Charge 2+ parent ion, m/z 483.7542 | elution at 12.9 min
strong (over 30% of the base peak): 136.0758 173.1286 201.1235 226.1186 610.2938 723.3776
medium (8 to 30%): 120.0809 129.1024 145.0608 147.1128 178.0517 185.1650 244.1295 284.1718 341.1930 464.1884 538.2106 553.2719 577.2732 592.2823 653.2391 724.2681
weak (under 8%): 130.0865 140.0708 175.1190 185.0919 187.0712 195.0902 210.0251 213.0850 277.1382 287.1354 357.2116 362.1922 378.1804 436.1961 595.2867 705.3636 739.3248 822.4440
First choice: [Carbamyl]-TVIGPDGHK - probable
Modifications: carbamylation on the N-terminus | Molecular formula: C41H67N13O14 | Explained intensity: 64% | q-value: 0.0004 | Source protein: Fibrinogen alpha chain (FGA, P02671) | Species: Homo sapiens | Measured neutral mass: 965.494 Da | Order not shown by the fragments: P5-D6
Ion assignments: 610.29 = y6 | 226.12 = b2-H2O | 723.38 = y7 | 553.27 = y5 | 244.13 = b2 | 129.10 = y1-H2O | 341.19 = y3 | 592.28 = y6-H2O | 145.06 = b1 | 147.11 = y1 | 284.17 = y2 | 130.09 = y1-NH3 | 362.19 = y7²⁺ | 822.44 = y8 | 357.21 = b3 | 213.09 = int. PD | 705.36 = y7-H2O | 277.14 = y5²⁺ | 185.09 = int. PD-CO

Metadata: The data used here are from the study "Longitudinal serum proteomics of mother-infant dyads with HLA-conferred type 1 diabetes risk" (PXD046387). Sample from Homo sapiens. Sample conditions: material: cord blood serum; clinical group: HLA-conferred type 1 diabetes risk; time: birth. The peptides result from digestion with trypsin. Mass spectrometer: Q Exactive HF. Fragmentation method: HCD.